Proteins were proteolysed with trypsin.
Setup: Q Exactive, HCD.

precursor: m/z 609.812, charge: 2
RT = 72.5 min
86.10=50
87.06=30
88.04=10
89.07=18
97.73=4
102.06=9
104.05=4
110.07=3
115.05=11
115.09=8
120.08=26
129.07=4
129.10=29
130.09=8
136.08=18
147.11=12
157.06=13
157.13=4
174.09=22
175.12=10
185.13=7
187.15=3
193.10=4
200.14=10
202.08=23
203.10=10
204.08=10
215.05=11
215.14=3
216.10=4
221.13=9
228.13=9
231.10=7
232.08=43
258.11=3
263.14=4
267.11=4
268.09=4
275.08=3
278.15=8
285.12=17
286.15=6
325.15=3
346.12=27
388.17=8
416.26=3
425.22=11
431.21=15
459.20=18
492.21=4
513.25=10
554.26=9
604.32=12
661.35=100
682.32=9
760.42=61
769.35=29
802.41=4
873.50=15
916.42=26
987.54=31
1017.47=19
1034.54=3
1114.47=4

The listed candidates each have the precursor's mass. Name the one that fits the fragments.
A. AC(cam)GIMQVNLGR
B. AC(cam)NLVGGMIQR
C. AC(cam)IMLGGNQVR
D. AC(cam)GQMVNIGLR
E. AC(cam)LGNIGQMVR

Candidate B: AC(cam)NLVGGMIQR. Totals of matched b and y ions: 3 for A, 10 for B, 3 for C, 3 for D and 3 for E.

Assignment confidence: 99%
Annotated peaks:
661.35 → y6
760.42 → y7
86.10 → L/I immonium
232.08 → b2
987.54 → y9
87.06 → N immonium
346.12 → b3
459.20 → b4
431.21 → a4
873.50 → y8
604.32 → y5
115.05 → internal-GG
200.14 → internal-NL-CO
175.12 → y1
204.08 → a2
228.13 → internal-NL
388.17 → internal-C(cam)NL
286.15 → y2-NH3
104.05 → M immonium
275.08 → internal-C(cam)N
416.26 → y3